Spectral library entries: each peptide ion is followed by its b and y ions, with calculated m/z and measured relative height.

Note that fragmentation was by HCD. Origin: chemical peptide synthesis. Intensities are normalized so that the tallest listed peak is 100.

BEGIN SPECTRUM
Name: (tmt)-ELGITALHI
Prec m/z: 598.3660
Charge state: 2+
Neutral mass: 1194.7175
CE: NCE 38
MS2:
269.161,90.0 [y2]
359.213,15.0 [b1]
382.245,6.0 [y3]
472.297,13.0 [b2]
529.318,26.0 [b3]
532.819,5.0 [b8++]
642.402,34.0 [b4]
743.450,46.0 [b5]
814.487,100.0 [b6]
927.571,53.0 [b7]
END SPECTRUM

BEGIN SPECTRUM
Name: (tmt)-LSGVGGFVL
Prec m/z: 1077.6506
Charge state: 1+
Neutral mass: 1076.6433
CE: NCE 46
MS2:
231.170,12.0 [y2]
343.254,71.0 [b1]
430.286,60.0 [b2]
487.308,100.0 [b3]
586.376,33.0 [b4]
643.398,31.0 [b5]
700.419,43.0 [b6]
847.488,19.0 [b7]
END SPECTRUM

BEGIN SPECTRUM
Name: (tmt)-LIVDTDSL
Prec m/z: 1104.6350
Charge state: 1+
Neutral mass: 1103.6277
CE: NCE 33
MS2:
343.254,96.0 [b1]
456.338,100.0 [b2]
555.407,48.0 [b3]
649.304,1.0 [y6]
670.434,96.0 [b4]
771.481,12.0 [b5]
886.508,59.0 [b6]
973.540,18.0 [b7]
END SPECTRUM

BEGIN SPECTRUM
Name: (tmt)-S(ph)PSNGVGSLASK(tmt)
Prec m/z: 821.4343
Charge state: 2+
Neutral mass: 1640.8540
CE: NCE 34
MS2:
376.276,64.0 [y1]
397.169,100.0 [b1]
463.308,60.0 [y2]
534.345,56.0 [y3]
623.354,5.0 [y11++]
647.429,24.0 [y4]
695.296,8.0 [b4]
734.461,16.0 [y5]
752.318,6.0 [b5]
791.482,78.0 [y6]
851.386,6.0 [b6]
890.551,15.0 [y7]
908.408,4.0 [b7]
947.572,43.0 [y8]
1061.615,12.0 [y9]
1148.647,11.0 [y10]
1245.700,53.0 [y11]
END SPECTRUM

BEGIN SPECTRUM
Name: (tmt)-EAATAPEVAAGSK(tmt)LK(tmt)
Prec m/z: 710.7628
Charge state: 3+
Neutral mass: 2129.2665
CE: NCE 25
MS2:
359.213,48.0 [b1]
376.276,51.0 [y1]
423.812,11.0 [y3++]
430.250,32.0 [b2]
467.328,16.0 [y4++]
489.360,34.0 [y2]
495.839,39.0 [y5++]
501.287,32.0 [b3]
531.358,52.0 [y6++]
616.411,55.0 [y8++]
673.372,95.0 [b5]
729.458,100.0 [y10++]
764.977,35.0 [y11++]
815.501,42.0 [y12++]
821.464,56.0 [b13++]
846.618,10.0 [y3]
851.019,42.0 [y13++]
878.006,60.0 [b14++]
886.538,79.0 [y14++]
899.467,43.0 [b7]
933.650,9.0 [y4]
990.671,36.0 [y5]
998.536,13.0 [b8]
1061.708,18.0 [y6]
1069.573,16.0 [b9]
1140.610,11.0 [b10]
END SPECTRUM

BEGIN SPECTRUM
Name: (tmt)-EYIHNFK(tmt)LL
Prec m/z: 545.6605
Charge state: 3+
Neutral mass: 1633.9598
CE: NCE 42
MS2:
132.102,1.0 [y1]
245.186,2.0 [y2]
359.213,41.0 [b1]
386.713,29.0 [b4++]
443.735,26.0 [b5++]
500.811,3.0 [y6++]
517.269,5.0 [b6++]
522.276,100.0 [b2]
602.444,16.0 [y3]
635.360,95.0 [b3]
749.512,11.0 [y4]
772.419,6.0 [b4]
863.555,14.0 [y5]
886.462,2.0 [b5]
1033.530,2.0 [b6]
END SPECTRUM

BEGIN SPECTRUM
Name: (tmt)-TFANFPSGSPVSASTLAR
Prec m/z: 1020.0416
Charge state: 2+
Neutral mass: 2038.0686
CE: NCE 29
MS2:
175.119,11.0 [y1]
246.156,3.0 [y2]
331.218,21.0 [b1]
359.240,2.0 [y3]
460.288,3.0 [y4]
478.286,20.0 [b2]
547.320,3.0 [y5]
549.323,21.0 [b3]
615.328,2.0 [y13++]
618.357,4.0 [y6]
663.366,46.0 [b4]
688.862,2.0 [y14++]
705.389,5.0 [y7]
810.435,57.0 [b5]
901.510,16.0 [y9]
907.488,2.0 [b6]
988.542,10.0 [y10]
994.520,5.0 [b7]
1045.564,8.0 [y11]
1051.541,4.0 [b8]
1132.596,9.0 [y12]
1138.573,17.0 [b9]
1229.648,100.0 [y13]
1334.694,5.0 [b11]
1376.717,21.0 [y14]
1421.726,2.0 [b12]
1490.760,21.0 [y15]
1492.763,3.0 [b13]
1561.797,14.0 [y16]
1579.795,1.0 [b14]
1680.843,1.0 [b15]
1708.865,13.0 [y17]
1793.927,1.0 [b16]
1864.964,4.0 [b17]
END SPECTRUM

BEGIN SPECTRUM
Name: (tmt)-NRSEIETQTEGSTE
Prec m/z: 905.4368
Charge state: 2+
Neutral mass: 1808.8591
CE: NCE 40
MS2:
148.060,40.0 [y1]
249.108,73.0 [y2]
530.285,50.0 [b7++]
594.315,100.0 [b8++]
644.838,55.0 [b9++]
709.360,69.0 [b10++]
716.389,53.0 [b4]
737.870,40.0 [b11++]
781.386,19.0 [b12++]
958.516,38.0 [b6]
1059.563,30.0 [b7]
END SPECTRUM

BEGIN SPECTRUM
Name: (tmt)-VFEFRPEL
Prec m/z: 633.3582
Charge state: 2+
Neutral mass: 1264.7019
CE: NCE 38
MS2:
132.102,4.0 [y1]
261.145,8.0 [y2]
358.197,59.0 [y3]
454.763,100.0 [b5++]
503.290,9.0 [b6++]
514.298,7.0 [y4]
567.811,39.0 [b7++]
605.350,98.0 [b3]
661.367,10.0 [y5]
752.418,41.0 [b4]
908.519,21.0 [b5]
END SPECTRUM

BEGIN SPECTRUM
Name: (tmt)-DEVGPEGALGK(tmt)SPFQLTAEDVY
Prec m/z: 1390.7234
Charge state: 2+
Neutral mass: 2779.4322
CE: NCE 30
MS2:
345.197,20.0 [b1]
474.240,13.0 [b2]
573.308,24.0 [b3]
630.330,13.0 [b4]
756.427,5.0 [b11++]
799.943,13.0 [b12++]
856.425,15.0 [b6]
913.446,5.0 [b7]
922.004,10.0 [b14++]
984.484,12.0 [b8]
986.033,28.0 [b15++]
1042.575,38.0 [b16++]
1076.062,2.0 [y18++]
1093.099,31.0 [b17++]
1097.568,16.0 [b9]
1104.573,2.0 [y19++]
1128.617,20.0 [b18++]
1154.589,4.0 [b10]
1182.568,6.0 [y10]
1193.139,37.0 [b19++]
1250.652,100.0 [b20++]
1269.600,3.0 [y11]
1300.186,59.0 [b21++]
1511.847,10.0 [b11]
1598.879,9.0 [b12]
1683.879,6.0 [y13]
1925.022,3.0 [y16]
END SPECTRUM

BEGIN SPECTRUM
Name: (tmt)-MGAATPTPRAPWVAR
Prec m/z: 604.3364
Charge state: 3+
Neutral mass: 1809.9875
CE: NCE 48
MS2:
175.119,100.0 [y1]
246.156,14.0 [y2]
266.156,1.0 [y4++]
314.682,3.0 [y5++]
345.224,7.0 [y3]
361.211,20.0 [b1]
418.232,30.0 [b2]
476.777,4.0 [y8++]
489.269,77.0 [b3]
531.304,8.0 [y4]
556.808,10.0 [b9++]
560.306,64.0 [b4]
575.828,2.0 [y10++]
592.326,4.0 [b10++]
628.357,23.0 [y5]
640.853,1.0 [b11++]
661.354,28.0 [b5]
699.394,14.0 [y6]
733.892,1.0 [b12++]
859.455,5.0 [b7]
1280.698,1.0 [b11]
END SPECTRUM

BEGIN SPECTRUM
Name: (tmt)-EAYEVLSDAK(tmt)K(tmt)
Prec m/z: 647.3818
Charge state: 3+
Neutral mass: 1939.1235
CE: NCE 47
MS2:
359.213,100.0 [b1]
367.270,3.0 [y2++]
376.276,58.0 [y1]
402.789,34.0 [y3++]
430.250,75.0 [b2]
460.302,4.0 [y4++]
503.818,2.0 [y5++]
560.361,3.0 [y6++]
593.313,46.0 [b3]
609.895,3.0 [y7++]
674.416,3.0 [y8++]
722.356,94.0 [b4]
733.534,5.0 [y2]
804.571,11.0 [y3]
821.424,31.0 [b5]
919.598,4.0 [y4]
934.508,7.0 [b6]
1006.630,8.0 [y5]
1021.540,2.0 [b7]
1119.714,4.0 [y6]
1136.567,10.0 [b8]
1207.604,2.0 [b9]
1218.782,2.0 [y7]
END SPECTRUM

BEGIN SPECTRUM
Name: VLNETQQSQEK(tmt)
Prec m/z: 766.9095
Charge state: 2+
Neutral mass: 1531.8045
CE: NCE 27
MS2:
213.160,19.0 [b2]
327.203,21.0 [b3]
376.276,49.0 [y1]
456.245,20.0 [b4]
488.767,5.0 [y6++]
505.318,36.0 [y2]
539.291,24.0 [y7++]
557.293,16.0 [b5]
633.377,34.0 [y3]
660.833,49.0 [y9++]
685.352,14.0 [b6]
717.375,10.0 [y10++]
720.409,100.0 [y4]
813.410,18.0 [b7]
848.468,70.0 [y5]
900.442,5.0 [b8]
976.526,53.0 [y6]
1077.574,45.0 [y7]
1206.616,13.0 [y8]
1320.659,10.0 [y9]
END SPECTRUM